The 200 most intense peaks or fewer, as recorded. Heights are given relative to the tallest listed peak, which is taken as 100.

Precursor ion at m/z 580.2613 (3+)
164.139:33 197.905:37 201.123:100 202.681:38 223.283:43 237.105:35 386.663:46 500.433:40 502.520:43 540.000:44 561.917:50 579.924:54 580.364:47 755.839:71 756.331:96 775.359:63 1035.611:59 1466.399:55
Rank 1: EVGERNPNAADHC(cam)NR (confidence 60%)
Measured neutral mass: 1737.762 Da
Matched peaks:
- a2, 201.123
- y6 2+, 386.663
- y13 2+, 755.839

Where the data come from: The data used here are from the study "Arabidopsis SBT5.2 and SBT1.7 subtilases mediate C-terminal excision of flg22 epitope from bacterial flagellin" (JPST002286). The study sought Arabidopsis apoplastic proteases that cleave bacterial flagellin at the C-terminus of the flg22 epitope. Proteins secreted into submerged culture medium were separated by native two-dimensional electrophoresis, active gel pieces were found with a fluorescence-quenching substrate and identified by in-gel digestion proteomics. Flagellin digests made with medium from wild-type and subtilase mutant plants were compared, and the leaf apoplast proteome was compared with the submerged culture medium proteome. Sample conditions: organism: Arabidopsis thaliana; strain: Columbia; material: native 2D gel piece of submerged culture medium; genotype: wild type; medium: B5 liquid medium with 1% sucrose; extract: in-gel Lys-C/trypsin digest. The protease used was trypsin. Instrument: Q Exactive, HCD.